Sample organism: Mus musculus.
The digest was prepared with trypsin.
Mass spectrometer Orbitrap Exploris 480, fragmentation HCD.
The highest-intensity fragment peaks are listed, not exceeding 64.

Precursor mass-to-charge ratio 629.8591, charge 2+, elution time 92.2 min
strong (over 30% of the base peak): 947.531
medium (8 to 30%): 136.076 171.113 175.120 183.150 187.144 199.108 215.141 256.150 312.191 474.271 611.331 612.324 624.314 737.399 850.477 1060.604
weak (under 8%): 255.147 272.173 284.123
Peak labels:
  175.120 y1
  624.314 y5
  737.399 y6
  850.477 y7
  947.531 y8
  474.271 y8++
  1060.604 y9
  199.108 b2
  312.191 b3
  171.113 a2
  187.144 LT-CO internal
  215.141 LT internal
  136.076 imm. Y
Interpretation: TPIPILTYQGR [0.99]
PTMs: none | Mass error: -3.6 ppm | Cleavages seen: 6 of 10 | From protein: D-glutamate cyclase, mitochondrial (Dglucy, Q8BH86) | Species: Mus musculus | Stretches of unproven order: T1-P2, T7-G10